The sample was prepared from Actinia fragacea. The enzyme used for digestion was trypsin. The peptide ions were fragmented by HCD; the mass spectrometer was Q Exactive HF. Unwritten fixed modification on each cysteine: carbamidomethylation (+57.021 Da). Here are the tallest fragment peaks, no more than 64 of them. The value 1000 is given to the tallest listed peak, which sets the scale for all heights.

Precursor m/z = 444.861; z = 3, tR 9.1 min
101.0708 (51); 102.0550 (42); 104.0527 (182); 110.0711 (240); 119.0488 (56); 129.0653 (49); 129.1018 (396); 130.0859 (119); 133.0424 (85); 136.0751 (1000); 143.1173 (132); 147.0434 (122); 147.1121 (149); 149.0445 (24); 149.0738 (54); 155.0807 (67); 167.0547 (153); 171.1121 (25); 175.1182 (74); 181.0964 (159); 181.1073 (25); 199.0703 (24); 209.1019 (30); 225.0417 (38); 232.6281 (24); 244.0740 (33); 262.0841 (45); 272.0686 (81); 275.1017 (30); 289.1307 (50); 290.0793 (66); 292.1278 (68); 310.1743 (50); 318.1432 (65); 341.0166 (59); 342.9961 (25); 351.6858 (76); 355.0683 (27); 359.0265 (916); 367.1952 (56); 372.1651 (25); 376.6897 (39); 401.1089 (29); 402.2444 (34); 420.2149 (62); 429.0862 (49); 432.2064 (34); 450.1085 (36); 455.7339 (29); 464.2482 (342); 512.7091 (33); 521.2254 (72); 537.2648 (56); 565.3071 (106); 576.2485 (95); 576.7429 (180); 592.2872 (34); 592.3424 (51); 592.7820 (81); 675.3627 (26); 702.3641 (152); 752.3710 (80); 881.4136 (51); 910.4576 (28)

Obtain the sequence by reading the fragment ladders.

The uncharged mass of the precursor at m/z 444.861 (3+) is 1331.561 Da.

Here is the y series, read from the C-terminus and starting from water plus a proton (19.018):
y1 147.1121: +128.0943 = K
y2 310.1743: +163.0622 = Y
y3 367.1952: +57.0209 = G
y4 464.2482: +97.0530 = P
y5 592.3424: +128.0942 = K
y6 752.3710: +160.0286 = C(+57.02)
y7 881.4136: +129.0426 = E
Final y -> MH+: 451.15 = unidentified residues

Sequence with mass gaps: [451.15 Da]ECKPGYK.

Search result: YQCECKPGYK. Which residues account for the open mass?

- YQC[Carbamidomethyl]: calculated 451.153, observed 451.15
The peptide's calculated mass is 1331.564 Da.

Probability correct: 99%
Fragment matches: 147.11 y1 | 310.17 y2 | 367.20 y3 | 464.25 y4 | 232.63 y4^2 | 592.34 y5 | 752.37 y6 | 376.69 y6^2 | 881.41 y7 | 521.23 y8^2 | 292.13 b2 | 129.10 y1-18 | 130.09 y1-17 | 432.21 y7-18^2 | 512.71 y8-17^2 | 576.25 y9-18^2 | 576.74 y9-17^2 | 275.10 b2-17 | 318.14 int. PGY | 450.11 int. CEC | 101.07 Q immonium | 102.06 E immonium | 133.04 C(cam) immonium | 136.08 Y immonium